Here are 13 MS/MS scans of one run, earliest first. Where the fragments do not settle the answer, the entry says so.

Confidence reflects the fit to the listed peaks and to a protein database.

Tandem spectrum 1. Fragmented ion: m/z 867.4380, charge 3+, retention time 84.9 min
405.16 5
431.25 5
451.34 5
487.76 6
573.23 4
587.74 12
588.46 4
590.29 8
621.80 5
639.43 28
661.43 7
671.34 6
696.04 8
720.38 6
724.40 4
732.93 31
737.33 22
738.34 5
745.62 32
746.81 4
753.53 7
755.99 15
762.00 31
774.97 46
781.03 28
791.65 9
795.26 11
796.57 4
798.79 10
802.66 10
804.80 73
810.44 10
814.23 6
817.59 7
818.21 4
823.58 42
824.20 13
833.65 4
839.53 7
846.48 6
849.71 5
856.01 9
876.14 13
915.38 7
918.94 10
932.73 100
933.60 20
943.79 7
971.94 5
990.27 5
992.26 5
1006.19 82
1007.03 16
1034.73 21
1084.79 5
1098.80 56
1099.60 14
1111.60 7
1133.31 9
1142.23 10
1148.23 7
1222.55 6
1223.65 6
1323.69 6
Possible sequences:
- (tmtpro)-SGAFGHLFRPDNFIFGQSGAGN (0.99)
Elemental formula: C112[13C]7H171N31[15N]2O33; Intensity explained: 62%
Assignments: y(5) = 405.16 | b(7) 2+ = 487.76 | y(7)-NH3 = 573.23 | y(7) = 590.29 | y(8)-NH3 = 720.38 | b(5) = 724.40 | b(17) 3+ = 732.93 | y(8) = 737.33 | y(8) iso1 = 738.34 | b(11) 2+ = 745.62 | b(18) 3+ = 762.00 | b(19) 3+ = 781.03 | b(12) 2+ = 802.66 | b(20) 3+ or y(15)-H2O 2+ = 804.80 | b(21) 3+ = 823.58 | b(13) 2+ = 876.14 | b(14) 2+ = 932.73 | b(15) 2+ = 1006.19 | b(16) 2+ = 1034.73 | b(17) 2+ = 1098.80 | y(11) = 1111.60 | b(18)-H2O 2+ = 1133.31 | b(18) 2+ = 1142.23 | y(13) = 1323.69

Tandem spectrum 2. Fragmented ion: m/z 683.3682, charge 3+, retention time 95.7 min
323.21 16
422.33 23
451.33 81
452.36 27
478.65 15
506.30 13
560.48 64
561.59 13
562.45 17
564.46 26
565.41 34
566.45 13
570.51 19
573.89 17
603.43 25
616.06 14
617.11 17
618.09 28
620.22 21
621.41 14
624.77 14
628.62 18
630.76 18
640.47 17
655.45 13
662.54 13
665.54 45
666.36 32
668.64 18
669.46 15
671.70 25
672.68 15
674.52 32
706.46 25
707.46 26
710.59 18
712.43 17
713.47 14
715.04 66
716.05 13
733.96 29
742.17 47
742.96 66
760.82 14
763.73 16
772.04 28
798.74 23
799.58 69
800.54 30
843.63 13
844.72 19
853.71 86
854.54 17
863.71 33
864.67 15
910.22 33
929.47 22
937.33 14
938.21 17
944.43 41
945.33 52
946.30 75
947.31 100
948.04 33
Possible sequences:
- SAAIYNPVIYIMM(ox)NK(tmtpro) (0.95)
Elemental formula: C87[13C]7H151N19[15N]2O25S2; Intensity explained: 37%
Assignments: y(1) = 451.33 | y(1) iso1 = 452.36 | b(5) = 506.30 | y(6) 2+ = 560.48 | y(2) = 565.41 | y(2) iso1 = 566.45 | b(11) 2+ or b(6)-NH3 = 603.43 | y(7) 2+ = 617.11 | b(6) = 620.22 | y(3) = 712.43 | y(9) 2+ = 715.04 | y(10) 2+ = 772.04 | b(14) 2+ = 799.58 | y(4) = 843.63 | y(11) 2+ = 853.71 | y(12) 2+ = 910.22 | b(9) = 929.47 | y(13) 2+ = 945.33

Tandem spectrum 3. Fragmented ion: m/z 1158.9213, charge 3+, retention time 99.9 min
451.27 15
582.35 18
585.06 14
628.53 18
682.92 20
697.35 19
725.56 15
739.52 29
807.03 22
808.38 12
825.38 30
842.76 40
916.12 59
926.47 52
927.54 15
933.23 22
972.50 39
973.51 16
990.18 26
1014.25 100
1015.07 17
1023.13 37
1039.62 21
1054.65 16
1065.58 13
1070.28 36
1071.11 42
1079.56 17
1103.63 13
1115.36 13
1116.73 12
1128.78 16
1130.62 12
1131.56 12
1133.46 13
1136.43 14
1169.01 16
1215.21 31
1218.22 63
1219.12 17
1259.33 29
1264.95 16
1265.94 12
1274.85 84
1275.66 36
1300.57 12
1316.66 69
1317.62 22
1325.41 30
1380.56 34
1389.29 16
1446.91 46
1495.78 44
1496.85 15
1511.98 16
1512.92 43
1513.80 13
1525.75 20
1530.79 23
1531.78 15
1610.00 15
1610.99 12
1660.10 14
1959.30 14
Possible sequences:
- (tmtpro)-GYGLC(cam)HGSAGNAYAFLTLYNLTQDMK(tmtpro) as its M+1 isotope (0.98)
Elemental formula: C143[13C]14H239N35[15N]4O45S2; Intensity explained: 54%
Assignments: y(1) = 451.27 | y(2) or b(3) = 582.35 | y(3) = 697.35 | b(12) 2+ = 725.56 | b(13) 2+ = 807.03 | y(4)-NH3 = 808.38 | y(4) = 825.38 | b(14) 2+ = 842.76 | b(15) 2+ = 916.12 | y(5) = 926.47 | y(5) iso1 = 927.54 | b(16) 2+ = 972.50 | b(17)-H2O 2+ = 1014.25 | b(17) 2+ = 1023.13 | y(6) = 1039.62 | b(18) 2+ = 1079.56 | b(8) = 1136.43 | b(20) 2+ = 1218.22 | b(21) 2+ = 1274.85 | y(8) = 1316.66 | y(8) iso1 = 1317.62 | b(22) 2+ = 1325.41 | b(23) 2+ = 1389.29 | y(23) 2+ or b(24) 2+ = 1446.91 | y(10) = 1530.79 | y(10) iso1 = 1531.78

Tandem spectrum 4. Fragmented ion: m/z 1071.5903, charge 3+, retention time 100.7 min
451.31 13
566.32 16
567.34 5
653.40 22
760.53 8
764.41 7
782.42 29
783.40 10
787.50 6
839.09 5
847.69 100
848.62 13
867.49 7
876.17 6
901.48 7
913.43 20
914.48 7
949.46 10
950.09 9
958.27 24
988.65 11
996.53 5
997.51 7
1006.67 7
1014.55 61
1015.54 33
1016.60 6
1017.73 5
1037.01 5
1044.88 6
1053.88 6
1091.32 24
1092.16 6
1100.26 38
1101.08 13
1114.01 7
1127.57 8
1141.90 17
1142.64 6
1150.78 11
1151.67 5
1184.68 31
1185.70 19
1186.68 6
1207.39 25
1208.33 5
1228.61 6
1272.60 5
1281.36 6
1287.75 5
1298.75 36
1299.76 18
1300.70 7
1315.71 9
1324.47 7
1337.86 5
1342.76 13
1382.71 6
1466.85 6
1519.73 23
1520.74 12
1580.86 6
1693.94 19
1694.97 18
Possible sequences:
- (tmtpro)-LQLQNLGINPANIGFSTLTMESDK(tmtpro) (0.99)
Elemental formula: C129[13C]14H236N32[15N]4O44S; Intensity explained: 74%
Assignments: y(1) = 451.31 | y(2) = 566.32 | y(2) iso1 = 567.34 | y(3) = 653.40 | y(11) 2+ = 760.53 | y(4)-H2O = 764.41 | y(4) = 782.42 | y(4) iso1 = 783.40 | b(4) = 787.50 | b(13) 2+ = 847.69 | b(14) 2+ = 876.17 | b(5) = 901.48 | y(5) = 913.43 | y(5) iso1 = 914.48 | y(15) 2+ = 958.27 | b(6) or y(6) = 1014.55 | b(18)-H2O 2+ or y(18)-H2O 2+ = 1091.32 | b(18) 2+ or y(18) 2+ = 1100.26 | y(7) = 1127.57 | b(19)-H2O 2+ = 1141.90 | b(19) 2+ = 1150.78 | b(8) = 1184.68 | b(8) iso1 = 1185.70 | b(20)-H2O 2+ = 1207.39 | y(8) = 1228.61 | b(9) = 1298.75 | b(9) iso1 = 1299.76 | y(9) = 1315.71 | b(11) = 1466.85 | y(11) = 1519.73 | y(11) iso1 = 1520.74 | b(12) = 1580.86 | b(13) = 1693.94 | b(13) iso1 = 1694.97

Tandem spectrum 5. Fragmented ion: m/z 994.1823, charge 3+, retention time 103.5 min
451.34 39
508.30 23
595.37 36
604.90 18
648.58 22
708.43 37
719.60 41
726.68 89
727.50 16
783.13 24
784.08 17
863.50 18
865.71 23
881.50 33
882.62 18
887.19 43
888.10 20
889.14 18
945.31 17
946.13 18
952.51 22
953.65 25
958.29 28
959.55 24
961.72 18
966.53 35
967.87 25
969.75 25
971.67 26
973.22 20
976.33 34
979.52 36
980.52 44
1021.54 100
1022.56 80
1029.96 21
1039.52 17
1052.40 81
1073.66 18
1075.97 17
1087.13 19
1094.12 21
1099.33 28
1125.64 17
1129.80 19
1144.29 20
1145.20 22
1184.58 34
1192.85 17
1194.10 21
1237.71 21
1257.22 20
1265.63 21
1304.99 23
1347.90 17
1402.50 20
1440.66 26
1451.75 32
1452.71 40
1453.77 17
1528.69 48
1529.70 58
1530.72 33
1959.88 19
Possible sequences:
- (tmtpro)-WNYIASSEC(cam)LPFWPESLSGK(tmtpro) as its M+1 isotope (0.99)
Elemental formula: C126[13C]14H205N27[15N]4O38S; Intensity explained: 35%
Assignments: y(1) = 451.34 | y(2) = 508.30 | y(3) = 595.37 | y(4) = 708.43 | y(10) 2+ = 726.68 | y(11) 2+ = 783.13 | b(4) = 881.50 | b(4) iso1 = 882.62 | b(12) 2+ = 887.19 | b(5) = 952.51 | y(7) = 1021.54 | y(7) iso1 = 1022.56 | b(6) = 1039.52 | b(17) 2+ = 1192.85 | y(10) = 1451.75 | b(10) = 1528.69

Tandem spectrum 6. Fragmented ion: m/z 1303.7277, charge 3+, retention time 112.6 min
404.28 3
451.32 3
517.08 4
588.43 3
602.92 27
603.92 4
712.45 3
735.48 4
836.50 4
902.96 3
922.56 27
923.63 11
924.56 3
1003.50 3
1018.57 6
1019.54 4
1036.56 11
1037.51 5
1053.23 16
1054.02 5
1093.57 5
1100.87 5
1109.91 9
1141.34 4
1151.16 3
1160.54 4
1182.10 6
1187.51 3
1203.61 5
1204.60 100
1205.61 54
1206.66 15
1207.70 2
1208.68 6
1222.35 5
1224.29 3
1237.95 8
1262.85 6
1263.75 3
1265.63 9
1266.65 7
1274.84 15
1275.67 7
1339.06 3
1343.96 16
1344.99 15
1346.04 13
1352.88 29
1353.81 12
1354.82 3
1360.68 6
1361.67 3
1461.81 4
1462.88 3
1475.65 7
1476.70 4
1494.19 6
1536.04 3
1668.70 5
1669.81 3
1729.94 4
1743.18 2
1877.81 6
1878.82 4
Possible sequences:
- (tmtpro)-VLAFTSIGDGPLSSDIQVITQTGVPGQPLNFK(tmtpro) as its M+1 isotope (0.95)
Elemental formula: C165[13C]14H289N39[15N]4O53; Intensity explained: 71%
Assignments: b(1) = 404.28 | y(1) = 451.32 | b(3) = 588.43 | y(8) 2+ = 602.92 | y(3) = 712.45 | b(4) = 735.48 | b(5) = 836.50 | y(5) = 922.56 | b(17) 2+ = 1003.50 | b(7)-H2O = 1018.57 | b(7)-H2O iso1 = 1019.54 | b(7) = 1036.56 | b(7) iso1 = 1037.51 | b(18) 2+ = 1053.23 | b(8) = 1093.57 | b(19) 2+ = 1109.91 | b(20)-H2O 2+ = 1151.16 | y(8)-NH3 = 1187.51 | y(8) = 1204.60 | y(8) iso1 = 1205.61 | b(9) = 1208.68 | b(21) 2+ = 1224.29 | b(10) = 1265.63 | b(10) iso1 = 1266.65 | b(22) 2+ = 1274.84 | b(24)-H2O 2+ = 1343.96 | b(24) 2+ = 1352.88 | y(10) = 1360.68 | y(10) iso1 = 1361.67 | y(11) = 1461.81 | y(11) iso1 = 1462.88 | b(12) = 1475.65 | b(12) iso1 = 1476.70 | b(16) = 1877.81 | b(16) iso1 = 1878.82

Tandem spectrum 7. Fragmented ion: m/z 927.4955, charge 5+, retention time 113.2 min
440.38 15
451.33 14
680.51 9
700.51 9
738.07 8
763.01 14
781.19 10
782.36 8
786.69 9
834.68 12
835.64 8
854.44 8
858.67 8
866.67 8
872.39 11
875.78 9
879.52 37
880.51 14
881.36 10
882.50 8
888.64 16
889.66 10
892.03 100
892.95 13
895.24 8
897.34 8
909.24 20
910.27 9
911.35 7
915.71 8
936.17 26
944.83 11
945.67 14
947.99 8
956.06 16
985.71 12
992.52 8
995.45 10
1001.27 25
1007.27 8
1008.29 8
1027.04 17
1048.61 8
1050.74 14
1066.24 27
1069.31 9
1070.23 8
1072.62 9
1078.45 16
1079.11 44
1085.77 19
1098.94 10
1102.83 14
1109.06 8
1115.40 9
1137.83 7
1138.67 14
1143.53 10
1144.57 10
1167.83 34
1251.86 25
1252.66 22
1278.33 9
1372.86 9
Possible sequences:
- (tmtpro)-AMAVLTDHPYASLTLPDDAAADC(cam)LFLRPGLPGVPPFLLHR as its M+1 isotope (0.85)
Elemental formula: C206[13C]7H332N52[15N]2O57S2; Intensity explained: 19%
Assignments: y(7) 2+ = 440.38 | y(13) 2+ = 700.51 | b(11) 2+ = 738.07 | y(7) = 879.52 | y(7) iso1 = 880.51 | b(14) 2+ = 888.64 | y(25) 3+ = 915.71 | y(19) 2+ = 1102.83 | b(8) = 1143.53 | b(30) 3+ = 1167.83 | y(25) 2+ = 1372.86

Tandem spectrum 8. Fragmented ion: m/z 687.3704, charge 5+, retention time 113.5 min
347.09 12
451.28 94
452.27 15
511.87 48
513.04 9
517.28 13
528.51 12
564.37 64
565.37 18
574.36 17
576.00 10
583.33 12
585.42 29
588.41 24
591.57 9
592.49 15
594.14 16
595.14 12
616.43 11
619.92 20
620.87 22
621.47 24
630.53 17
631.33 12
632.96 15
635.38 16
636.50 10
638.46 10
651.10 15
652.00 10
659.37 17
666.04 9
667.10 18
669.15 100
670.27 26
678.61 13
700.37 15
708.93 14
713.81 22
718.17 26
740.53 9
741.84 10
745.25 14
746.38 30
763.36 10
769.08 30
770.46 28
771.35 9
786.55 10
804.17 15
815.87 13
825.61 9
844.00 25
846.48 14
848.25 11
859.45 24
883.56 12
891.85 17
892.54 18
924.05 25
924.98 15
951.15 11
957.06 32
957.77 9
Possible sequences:
- (tmtpro)-VLLDNYC(cam)FPENLLGM(ox)QEAIQQAIK(tmtpro) as its M+1 isotope (0.95)
Elemental formula: C141[13C]14H249N33[15N]4O45S2; Intensity explained: 28%
Assignments: y(1) = 451.28 | y(1) iso1 = 452.27 | b(6) 2+ = 511.87 | b(2) = 517.28 | y(2) = 564.37 | y(2) iso1 = 565.37 | b(3) = 630.53 | y(3) = 635.38 | y(4) = 763.36 | y(11) 2+ = 769.08 | y(12) 2+ = 825.61 | b(5) = 859.45

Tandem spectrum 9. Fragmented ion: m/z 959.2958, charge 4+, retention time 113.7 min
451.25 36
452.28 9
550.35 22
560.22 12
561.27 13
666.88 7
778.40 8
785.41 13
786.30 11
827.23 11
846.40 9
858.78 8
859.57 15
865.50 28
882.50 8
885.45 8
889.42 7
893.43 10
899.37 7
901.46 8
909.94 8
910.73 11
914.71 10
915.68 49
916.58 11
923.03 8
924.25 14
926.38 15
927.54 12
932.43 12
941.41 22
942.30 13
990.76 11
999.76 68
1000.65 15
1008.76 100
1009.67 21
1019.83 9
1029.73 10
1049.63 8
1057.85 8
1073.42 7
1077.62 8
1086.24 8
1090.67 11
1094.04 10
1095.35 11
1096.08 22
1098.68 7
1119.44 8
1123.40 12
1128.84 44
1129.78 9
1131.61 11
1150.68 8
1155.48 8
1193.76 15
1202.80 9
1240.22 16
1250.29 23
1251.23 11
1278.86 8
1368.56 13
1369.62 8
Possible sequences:
- (tmtpro)-GLYGIK(tmtpro)DDVFLSVPC(cam)ILGQN(deam)GISDLVK(tmtpro) (0.90)
Elemental formula: C156[13C]21H288N34[15N]6O50S; Intensity explained: 41%
Assignments: y(1) = 451.25 | y(1) iso1 = 452.28 | y(2) = 550.35 | y(4) = 778.40 | b(9) 2+ = 785.41 | y(5) = 865.50 | y(14) 2+ = 909.94 | b(11) 2+ = 915.68 | b(13)-H2O 2+ = 999.76 | b(13) 2+ = 1008.76 | y(8) = 1150.68 | b(16) 2+ = 1193.76 | y(20) 2+ = 1240.22 | b(17) 2+ = 1250.29

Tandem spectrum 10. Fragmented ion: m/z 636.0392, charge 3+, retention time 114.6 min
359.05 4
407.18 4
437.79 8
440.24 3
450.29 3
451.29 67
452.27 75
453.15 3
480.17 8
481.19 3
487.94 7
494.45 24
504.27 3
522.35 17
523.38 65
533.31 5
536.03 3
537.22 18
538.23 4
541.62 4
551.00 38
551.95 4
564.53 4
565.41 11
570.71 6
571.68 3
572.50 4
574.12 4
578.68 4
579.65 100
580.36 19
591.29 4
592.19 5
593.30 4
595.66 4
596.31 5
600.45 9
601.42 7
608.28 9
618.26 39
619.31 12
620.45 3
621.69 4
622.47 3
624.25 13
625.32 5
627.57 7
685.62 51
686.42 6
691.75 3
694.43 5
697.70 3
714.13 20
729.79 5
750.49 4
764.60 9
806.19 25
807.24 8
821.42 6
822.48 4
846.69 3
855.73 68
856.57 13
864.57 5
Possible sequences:
- (tmtpro)-GALGSIALLGLVGTTVC(cam) (0.60)
Assignments: b(7) 2+ = 437.79 | y(4) = 480.17 | y(4) iso1 = 481.19 | b(8) 2+ = 494.45 | y(5) = 537.22 | y(5) iso1 = 538.23 | b(9) 2+ = 551.00 | b(10) 2+ = 579.65 | b(12) 2+ = 685.62 | b(13) 2+ = 714.13 | b(14) 2+ = 764.60 | y(8) or b(15)-H2O 2+ = 806.19 | b(16)-H2O 2+ = 855.73

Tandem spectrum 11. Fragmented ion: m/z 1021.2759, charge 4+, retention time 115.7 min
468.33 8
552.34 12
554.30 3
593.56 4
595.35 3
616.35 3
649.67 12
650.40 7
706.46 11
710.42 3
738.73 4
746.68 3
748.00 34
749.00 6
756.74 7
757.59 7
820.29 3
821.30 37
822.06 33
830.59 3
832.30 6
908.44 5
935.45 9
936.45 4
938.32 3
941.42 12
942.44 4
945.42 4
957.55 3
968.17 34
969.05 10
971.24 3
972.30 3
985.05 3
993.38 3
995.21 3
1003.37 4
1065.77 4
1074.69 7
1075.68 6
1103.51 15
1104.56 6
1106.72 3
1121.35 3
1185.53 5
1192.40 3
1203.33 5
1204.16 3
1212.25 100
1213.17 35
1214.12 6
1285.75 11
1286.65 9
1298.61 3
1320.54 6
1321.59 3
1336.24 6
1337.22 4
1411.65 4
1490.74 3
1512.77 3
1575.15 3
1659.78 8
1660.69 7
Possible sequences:
- (tmtpro)-LGSN(deam)TYPFLLTFPDYLPC(cam)SVM(ox)LQPAPQDSGK(tmtpro) (0.80)
Assignments: y(6) 2+ = 468.33 | y(8) 2+ = 552.34 | y(3) = 595.35 | y(9) 2+ = 616.35 | b(9) 2+ = 649.67 | b(10) 2+ = 706.46 | y(4) = 710.42 | y(5)-H2O = 820.29 | y(6) = 935.45 | y(6) iso1 = 936.45 | b(6) = 941.42 | b(6) iso1 = 942.44 | y(15) 2+ = 968.17 | b(16) 2+ = 1074.69 | y(8) = 1103.51 | y(8) iso1 = 1104.56 | b(8) = 1185.53 | y(19) 2+ = 1212.25 | y(20) 2+ = 1285.75 | b(9) = 1298.61 | y(21) 2+ = 1336.24 | b(10) = 1411.65 | b(11) = 1512.77

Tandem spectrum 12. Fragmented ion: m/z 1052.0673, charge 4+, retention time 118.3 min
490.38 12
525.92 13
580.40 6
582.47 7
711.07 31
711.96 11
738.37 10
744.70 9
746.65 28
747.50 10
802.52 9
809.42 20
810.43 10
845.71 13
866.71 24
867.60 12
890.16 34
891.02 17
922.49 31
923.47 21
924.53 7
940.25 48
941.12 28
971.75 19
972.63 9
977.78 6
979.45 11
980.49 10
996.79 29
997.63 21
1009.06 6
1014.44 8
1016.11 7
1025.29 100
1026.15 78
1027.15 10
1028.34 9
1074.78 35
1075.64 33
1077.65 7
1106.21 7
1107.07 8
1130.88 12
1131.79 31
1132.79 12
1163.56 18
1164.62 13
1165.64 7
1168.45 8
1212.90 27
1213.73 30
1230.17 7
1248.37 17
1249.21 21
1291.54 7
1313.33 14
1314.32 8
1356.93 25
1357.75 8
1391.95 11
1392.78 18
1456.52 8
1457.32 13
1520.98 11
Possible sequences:
- (tmtpro)-FQSAAIGALQEASEAYLVGLFEDTNLC(cam)AIHAK(tmtpro)R as its M+3 isotope (0.80)
- (tmtpro)-FQSAAIGALQEASEAYLVGLFEDTN(deam)LC(cam)AIHAK(tmtpro)R as its M+2 isotope (0.15)
Either deamidation, or the instrument picked a heavier isotope.
Assignments (first sequence): b(8) 2+ = 525.92 | b(9) 2+ = 582.47 | b(11) 2+ or y(16)-H2O 3+ = 711.07 | b(4) = 738.37 | y(10) 2+ = 744.70 | b(5) = 809.42 | b(5) iso1 = 810.43 | y(12) 2+ = 866.71 | b(15) 2+ = 890.16 | b(6) = 922.49 | b(6) iso1 = 923.47 | y(13) 2+ = 940.25 | b(16) 2+ = 971.75 | b(7) = 979.45 | y(14) 2+ = 996.79 | y(15) 2+ = 1025.29 | y(16) 2+ = 1074.78 | b(18) 2+ = 1077.65 | b(19) 2+ = 1106.21 | b(9) = 1163.56 | b(9) iso1 = 1164.62 | y(18) 2+ = 1212.90 | y(19) 2+ = 1248.37 | y(22) 2+ = 1391.95 | a(11) = 1392.78

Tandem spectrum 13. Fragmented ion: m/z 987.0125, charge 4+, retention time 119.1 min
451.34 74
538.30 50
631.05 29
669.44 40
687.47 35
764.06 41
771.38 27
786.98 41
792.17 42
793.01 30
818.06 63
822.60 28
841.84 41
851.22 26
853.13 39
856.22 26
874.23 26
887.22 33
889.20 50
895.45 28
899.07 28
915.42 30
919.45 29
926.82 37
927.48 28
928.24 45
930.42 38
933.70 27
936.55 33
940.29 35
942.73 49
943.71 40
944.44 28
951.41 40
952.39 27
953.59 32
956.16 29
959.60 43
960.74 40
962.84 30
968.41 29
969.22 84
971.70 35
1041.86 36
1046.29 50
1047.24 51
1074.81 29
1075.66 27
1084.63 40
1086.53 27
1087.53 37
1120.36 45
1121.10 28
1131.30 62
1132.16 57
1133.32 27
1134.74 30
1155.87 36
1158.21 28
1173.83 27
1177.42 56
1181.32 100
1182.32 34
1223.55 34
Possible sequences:
- (tmtpro)-EAVDDIMVTLNEAASEVGLVGGMVDAIAEAMSK(tmtpro) as its M+1 isotope (0.90)
Elemental formula: C156[13C]14H285N37[15N]4O58S3; Intensity explained: 20%
Assignments: y(1) = 451.34 | y(2) = 538.30 | y(3) = 669.44 | a(6) = 919.45 | y(16) 2+ = 926.82 | y(6) = 940.29 | y(19) 2+ = 1084.63 | y(20) 2+ = 1120.36 | y(21) 2+ = 1155.87 | b(20) 2+ = 1181.32

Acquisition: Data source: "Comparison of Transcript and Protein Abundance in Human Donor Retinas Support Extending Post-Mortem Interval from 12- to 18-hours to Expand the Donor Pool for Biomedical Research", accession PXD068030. In terms of species, the sample is from Homo sapiens. Sample details: material: retina (macular punch inferior to fovea); mixed in multiplex: post-mortem interval 12 h and 18 h, 7 donors; fraction: high pH fraction 34% acetonitrile. Protease used: trypsin. Instrument = Orbitrap Eclipse; fragmentation = CID. MS2 resolution: low (0.5 m/z tolerance).